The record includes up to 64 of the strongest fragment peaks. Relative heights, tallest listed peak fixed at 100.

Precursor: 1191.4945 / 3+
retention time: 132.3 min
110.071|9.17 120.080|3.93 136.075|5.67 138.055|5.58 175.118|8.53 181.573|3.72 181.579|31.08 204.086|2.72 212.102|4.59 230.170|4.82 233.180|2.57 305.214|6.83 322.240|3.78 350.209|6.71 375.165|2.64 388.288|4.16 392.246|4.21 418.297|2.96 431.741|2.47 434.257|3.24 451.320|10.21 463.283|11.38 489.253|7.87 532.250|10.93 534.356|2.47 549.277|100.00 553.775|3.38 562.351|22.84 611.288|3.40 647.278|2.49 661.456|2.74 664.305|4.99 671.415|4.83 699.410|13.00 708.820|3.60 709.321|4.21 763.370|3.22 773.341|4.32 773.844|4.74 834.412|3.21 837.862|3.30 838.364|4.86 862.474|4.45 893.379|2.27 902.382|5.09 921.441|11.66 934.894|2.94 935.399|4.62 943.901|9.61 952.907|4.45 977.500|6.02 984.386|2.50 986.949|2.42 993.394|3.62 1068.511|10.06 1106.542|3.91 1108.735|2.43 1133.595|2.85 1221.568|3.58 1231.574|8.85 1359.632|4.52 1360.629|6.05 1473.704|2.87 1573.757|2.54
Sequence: [TMTpro]-SAVHYDEDS[Phospho]GS[Phospho]EEETLQYFSAVDPNYR (probable, 85%); [TMTpro]-SAVHYDEDS[Phospho]GSEEET[Phospho]LQYFSAVDPNYR (unlikely, 5%); [TMTpro]-SAVHYDEDSGS[Phospho]EEET[Phospho]LQYFSAVDPNYR (unlikely, 5%)
Modifications: a TMTpro tag on the N-terminus, phosphorylation on S9 and phosphorylation on S11
Elemental formula: C142[13C]7H217N35[15N]2O61P2
Theoretical neutral mass: 3571.4666 Da
Intensity explained: 68%
Backbone bonds with an ion: 18 of 26
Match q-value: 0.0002
Species: Mus musculus
Measured neutral mass: 3571.462 Da
Peak assignments (best match):
110.071|9.17 [Imm-H] 120.080|3.93 [Imm-F] 136.075|5.67 [Imm-Y] 138.055|5.58 [unknown] 175.118|8.53 [y1] 181.573|3.72 [unknown] 181.579|31.08 [unknown] 204.086|2.72 [unknown] 212.102|4.59 [int(PN)] 230.170|4.82 [unknown] 233.180|2.57 [unknown] 305.214|6.83 [tag ion] 322.240|3.78 [unknown] 350.209|6.71 [b4 2+] 375.165|2.64 [int(PNY)] 388.288|4.16 [unknown] 392.246|4.21 [b1] 418.297|2.96 [unknown] 431.741|2.47 [b5 2+] 434.257|3.24 [unknown] 451.320|10.21 [unknown] 463.283|11.38 [b2] 489.253|7.87 [b6 2+] 532.250|10.93 [y4-NH3] 534.356|2.47 [a3] 549.277|100.00 [y4] 553.775|3.38 [b7 2+] 562.351|22.84 [b3] 611.288|3.40 [b8 2+] 647.278|2.49 [y5-NH3] 661.456|2.74 [unknown] 664.305|4.99 [y5] 671.415|4.83 [a4] 699.410|13.00 [b4] 708.820|3.60 [unknown] 709.321|4.21 [unknown] 763.370|3.22 [y6] 773.341|4.32 [unknown] 773.844|4.74 [unknown] 834.412|3.21 [y7] 837.862|3.30 [unknown] 838.364|4.86 [unknown] 862.474|4.45 [b5] 893.379|2.27 [unknown] 902.382|5.09 [unknown] 921.441|11.66 [y8] 934.894|2.94 [unknown] 935.399|4.62 [unknown] 943.901|9.61 [unknown] 952.907|4.45 [unknown] 977.500|6.02 [b6] 984.386|2.50 [unknown] 986.949|2.42 [unknown] 993.394|3.62 [unknown] 1068.511|10.06 [y9] 1106.542|3.91 [b7] 1108.735|2.43 [unknown] 1133.595|2.85 [unknown] 1221.568|3.58 [b8] 1231.574|8.85 [y10] 1359.632|4.52 [y11] 1360.629|6.05 [y11 13C] 1473.704|2.87 [unknown] 1573.757|2.54 [y13]

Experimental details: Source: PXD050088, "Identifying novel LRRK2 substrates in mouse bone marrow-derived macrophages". The sample analysed here came from Mus musculus. The peptides come from proteins digested with trypsin. Instrument = Orbitrap Eclipse; fragmentation = HCD.